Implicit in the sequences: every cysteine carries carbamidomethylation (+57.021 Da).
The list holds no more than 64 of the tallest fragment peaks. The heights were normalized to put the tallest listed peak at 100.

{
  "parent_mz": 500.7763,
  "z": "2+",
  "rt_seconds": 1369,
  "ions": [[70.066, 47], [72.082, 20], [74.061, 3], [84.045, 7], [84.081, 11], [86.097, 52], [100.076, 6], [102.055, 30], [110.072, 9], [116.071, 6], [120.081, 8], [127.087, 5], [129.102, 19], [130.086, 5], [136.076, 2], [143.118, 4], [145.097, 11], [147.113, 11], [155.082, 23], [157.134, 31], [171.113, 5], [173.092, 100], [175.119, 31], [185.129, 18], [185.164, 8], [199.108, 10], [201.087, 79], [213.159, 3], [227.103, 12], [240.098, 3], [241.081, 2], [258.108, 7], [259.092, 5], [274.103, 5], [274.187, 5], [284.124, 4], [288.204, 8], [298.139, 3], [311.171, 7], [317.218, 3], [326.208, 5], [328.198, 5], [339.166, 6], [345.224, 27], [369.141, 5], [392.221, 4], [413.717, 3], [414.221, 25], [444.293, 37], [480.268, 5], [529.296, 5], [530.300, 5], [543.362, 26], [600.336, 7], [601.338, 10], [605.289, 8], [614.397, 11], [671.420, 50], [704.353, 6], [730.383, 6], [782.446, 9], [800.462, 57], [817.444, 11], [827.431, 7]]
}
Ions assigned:
mz,ion
175.119,y_1 +R
274.187,y_2 +V
345.224,y_3 +A
444.293,y_4 +V
543.362,y_5 +V
614.397,y_6 +A
671.420,y_7 +G
800.462,y_8 +E
201.087,b_2 +AE
328.198,y_3-NH3
782.446,y_8-H2O
392.221,y_8-NH3^2
369.141,b_4-H2O
173.092,a_2
143.118,int. AV-CO
171.113,int. AV
240.098,int. EGA-H2O
241.081,int. EE-H2O
258.108,int. EGA
259.092,int. EE
72.082,V immonium
84.045,E-H2O immonium
102.055,E immonium
Leading candidate: AEEGAVVAVR
Est. probability: 99%
Modified residues: none
Backbone bonds with an ion: 8 of 9
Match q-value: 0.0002
Protein match: DUF1611 domain-containing protein (MXAN_5109, Q1D260)
Protein positions: 29-38
Organism: Myxococcus xanthus

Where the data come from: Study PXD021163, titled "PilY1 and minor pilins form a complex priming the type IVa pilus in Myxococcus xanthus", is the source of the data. The material is from Myxococcus xanthus DK 1622. Experimental condition: strain: DK1622 derivative. Digestion protease: trypsin. The measurements were made on Q Exactive.